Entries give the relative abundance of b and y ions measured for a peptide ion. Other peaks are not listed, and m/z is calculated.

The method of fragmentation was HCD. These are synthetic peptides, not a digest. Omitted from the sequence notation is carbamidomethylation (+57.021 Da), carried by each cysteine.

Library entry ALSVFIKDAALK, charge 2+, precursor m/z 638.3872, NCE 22
peak 147.113 / 27.0 (y(1))
peak 185.128 / 15.0 (b(2))
peak 260.197 / 20.0 (y(2))
peak 272.160 / 19.0 (b(3))
peak 371.229 / 5.0 (b(4))
peak 402.271 / 27.0 (y(4))
peak 453.276 / 8.0 (y(8)^2)
peak 502.811 / 21.0 (y(9)^2)
peak 517.298 / 12.0 (y(5))
peak 518.297 / 7.0 (b(5))
peak 546.327 / 100.0 (y(10)^2)
peak 602.869 / 13.0 (y(11)^2)
peak 631.381 / 13.0 (b(6))
peak 645.393 / 30.0 (y(6))
peak 758.477 / 24.0 (y(7))
peak 759.476 / 10.0 (b(7))
peak 874.503 / 22.0 (b(8))
peak 905.545 / 65.0 (y(8))
peak 945.540 / 6.0 (b(9))
peak 1004.614 / 10.0 (y(9))
peak 1016.578 / 20.0 (b(10))
peak 1091.646 / 22.0 (y(10))
peak 1129.662 / 23.0 (b(11))

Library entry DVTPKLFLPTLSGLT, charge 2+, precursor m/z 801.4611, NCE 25
peak 120.066 / 16.3 (y(1))
peak 215.103 / 90.7 (b(2))
peak 233.150 / 72.1 (y(2))
peak 290.171 / 19.8 (y(3))
peak 316.150 / 100.0 (b(3))
peak 377.203 / 51.2 (y(4))
peak 457.771 / 3.5 (b(8)^2)
peak 490.287 / 15.1 (y(5))
peak 506.297 / 12.8 (b(9)^2)
peak 556.821 / 33.7 (b(10)^2)
peak 595.363 / 3.5 (y(11)^2)
peak 613.363 / 31.4 (b(11)^2)
peak 643.890 / 25.6 (y(12)^2)
peak 654.382 / 17.4 (b(6))
peak 656.879 / 16.3 (b(12)^2)
peak 685.390 / 23.3 (b(13)^2)
peak 688.388 / 62.8 (y(7))
peak 694.413 / 8.1 (y(13)^2)
peak 741.932 / 15.1 (b(14)^2)
peak 801.472 / 50.0 (y(8))
peak 914.535 / 46.5 (b(8))

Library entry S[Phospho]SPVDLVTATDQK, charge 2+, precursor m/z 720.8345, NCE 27
peak 147.113 / 19.0 (y(1))
peak 275.171 / 11.0 (y(2))
peak 390.198 / 10.0 (y(3))
peak 491.246 / 12.0 (y(4))
peak 562.283 / 19.0 (y(5))
peak 566.186 / 3.0 (b(5))
peak 593.819 / 84.0 (y(11)^2)
peak 637.335 / 4.0 (y(12)^2)
peak 663.331 / 100.0 (y(6))
peak 762.399 / 48.0 (y(7))
peak 875.483 / 27.0 (y(8))
peak 990.510 / 52.0 (y(9))
peak 1089.579 / 39.0 (y(10))
peak 1186.631 / 11.0 (y(11))

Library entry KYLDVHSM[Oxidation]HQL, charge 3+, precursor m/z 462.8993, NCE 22
peak 260.160 / 7.4 (y(2))
peak 378.706 / 7.4 (b(6)^2)
peak 384.677 / 7.4 (y(6)^2)
peak 434.211 / 100.0 (y(7)^2)
peak 491.724 / 3.7 (y(8)^2)
peak 520.277 / 44.4 (b(4))
peak 548.266 / 22.2 (y(9)^2)
peak 564.269 / 33.3 (b(9)^2)
peak 619.345 / 3.7 (b(5))
peak 628.298 / 11.1 (b(10)^2)
peak 629.798 / 74.1 (y(10)^2)
peak 631.287 / 14.8 (y(5))

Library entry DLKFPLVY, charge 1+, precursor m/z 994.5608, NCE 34
peak 182.081 / 2.0 (y(1))
peak 229.118 / 3.0 (b(2))
peak 281.150 / 21.0 (y(2))
peak 357.213 / 23.0 (b(3))
peak 394.234 / 3.0 (y(3))
peak 491.286 / 51.0 (y(4))
peak 504.282 / 100.0 (b(4))
peak 601.334 / 8.0 (b(5))
peak 638.355 / 23.0 (y(5))
peak 714.419 / 6.0 (b(6))
peak 766.450 / 6.0 (y(6))
peak 813.487 / 18.0 (b(7))

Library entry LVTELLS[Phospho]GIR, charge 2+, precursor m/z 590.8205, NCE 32
peak 175.119 / 35.0 (y(1))
peak 213.160 / 100.0 (b(2))
peak 314.207 / 22.0 (b(3))
peak 345.224 / 39.0 (y(3))
peak 443.250 / 13.0 (b(4))
peak 512.223 / 26.0 (y(4))
peak 534.278 / 14.0 (y(9)^2)
peak 625.307 / 15.0 (y(5))
peak 738.391 / 47.0 (y(6))
peak 968.481 / 94.0 (y(8))

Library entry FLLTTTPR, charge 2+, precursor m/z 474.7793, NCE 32
peak 175.119 / 2.0 (y(1))
peak 261.160 / 31.0 (b(2))
peak 272.172 / 5.0 (y(2))
peak 373.219 / 4.0 (y(3))
peak 474.267 / 21.0 (y(4))
peak 475.292 / 6.0 (b(4))
peak 575.315 / 58.0 (y(5))
peak 688.399 / 100.0 (y(6))
peak 801.483 / 11.0 (y(7))